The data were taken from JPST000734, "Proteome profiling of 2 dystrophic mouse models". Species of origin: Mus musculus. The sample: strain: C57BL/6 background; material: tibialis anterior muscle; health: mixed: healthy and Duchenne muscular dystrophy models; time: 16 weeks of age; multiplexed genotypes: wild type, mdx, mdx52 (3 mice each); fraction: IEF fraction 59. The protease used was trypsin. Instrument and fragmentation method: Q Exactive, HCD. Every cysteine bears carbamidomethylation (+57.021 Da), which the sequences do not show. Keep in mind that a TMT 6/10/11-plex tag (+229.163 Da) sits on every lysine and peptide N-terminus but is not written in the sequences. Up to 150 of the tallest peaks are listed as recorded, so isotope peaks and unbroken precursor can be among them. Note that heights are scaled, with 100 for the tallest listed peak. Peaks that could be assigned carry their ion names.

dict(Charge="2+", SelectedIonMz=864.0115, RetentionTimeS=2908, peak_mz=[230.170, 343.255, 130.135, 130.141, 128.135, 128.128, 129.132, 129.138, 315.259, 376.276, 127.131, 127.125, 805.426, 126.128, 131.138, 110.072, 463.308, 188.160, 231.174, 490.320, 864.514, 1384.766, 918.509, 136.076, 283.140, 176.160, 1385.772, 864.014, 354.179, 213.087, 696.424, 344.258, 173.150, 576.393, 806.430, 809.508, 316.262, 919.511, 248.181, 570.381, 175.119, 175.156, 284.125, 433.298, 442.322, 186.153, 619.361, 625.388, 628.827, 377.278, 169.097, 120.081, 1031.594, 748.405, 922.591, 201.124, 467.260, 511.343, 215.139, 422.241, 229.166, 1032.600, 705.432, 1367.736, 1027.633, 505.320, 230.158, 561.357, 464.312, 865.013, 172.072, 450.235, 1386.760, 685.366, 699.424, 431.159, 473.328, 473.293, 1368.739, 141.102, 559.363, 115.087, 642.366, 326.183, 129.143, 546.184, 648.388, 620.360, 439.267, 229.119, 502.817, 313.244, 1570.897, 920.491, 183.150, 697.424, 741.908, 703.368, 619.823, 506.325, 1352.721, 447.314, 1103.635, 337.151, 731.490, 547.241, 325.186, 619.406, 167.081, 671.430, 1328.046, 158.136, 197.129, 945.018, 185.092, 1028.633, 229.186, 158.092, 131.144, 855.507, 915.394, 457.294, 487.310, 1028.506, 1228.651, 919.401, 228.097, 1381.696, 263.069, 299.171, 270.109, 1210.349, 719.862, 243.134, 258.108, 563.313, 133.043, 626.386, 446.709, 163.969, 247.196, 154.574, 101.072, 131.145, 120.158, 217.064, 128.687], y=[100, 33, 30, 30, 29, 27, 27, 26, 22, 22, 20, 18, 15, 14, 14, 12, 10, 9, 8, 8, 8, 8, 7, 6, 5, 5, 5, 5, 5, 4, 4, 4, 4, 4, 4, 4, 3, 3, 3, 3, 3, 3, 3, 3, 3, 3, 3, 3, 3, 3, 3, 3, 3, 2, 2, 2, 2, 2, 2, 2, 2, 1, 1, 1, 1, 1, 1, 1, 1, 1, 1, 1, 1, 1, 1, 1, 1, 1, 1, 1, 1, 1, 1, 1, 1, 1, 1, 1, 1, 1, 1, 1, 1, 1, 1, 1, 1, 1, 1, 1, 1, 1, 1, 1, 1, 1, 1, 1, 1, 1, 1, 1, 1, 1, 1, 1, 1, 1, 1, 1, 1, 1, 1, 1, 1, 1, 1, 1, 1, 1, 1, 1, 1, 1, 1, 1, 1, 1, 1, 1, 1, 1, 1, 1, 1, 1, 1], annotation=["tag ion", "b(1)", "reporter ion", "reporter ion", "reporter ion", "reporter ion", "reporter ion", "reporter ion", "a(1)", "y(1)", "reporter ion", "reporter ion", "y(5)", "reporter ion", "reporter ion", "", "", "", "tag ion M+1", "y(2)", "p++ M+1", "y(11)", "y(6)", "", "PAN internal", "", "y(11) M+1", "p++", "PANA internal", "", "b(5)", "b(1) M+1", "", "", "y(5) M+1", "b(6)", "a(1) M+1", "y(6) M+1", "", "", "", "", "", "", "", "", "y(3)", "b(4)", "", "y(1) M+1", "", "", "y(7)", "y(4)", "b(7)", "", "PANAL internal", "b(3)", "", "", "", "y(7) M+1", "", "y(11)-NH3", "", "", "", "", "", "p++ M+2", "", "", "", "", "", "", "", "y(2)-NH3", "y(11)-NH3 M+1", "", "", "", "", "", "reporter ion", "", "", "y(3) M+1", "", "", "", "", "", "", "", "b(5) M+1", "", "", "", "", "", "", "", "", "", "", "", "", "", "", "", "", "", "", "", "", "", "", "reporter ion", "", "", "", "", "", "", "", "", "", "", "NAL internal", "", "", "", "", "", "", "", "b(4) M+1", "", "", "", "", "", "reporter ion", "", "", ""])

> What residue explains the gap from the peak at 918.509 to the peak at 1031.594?
Gap 113.085: leucine or isoleucine (L/I), residue mass 113.084.

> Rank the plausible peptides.
LPANALLGEENK
Posterior probability: 0.99
Not ruled out: none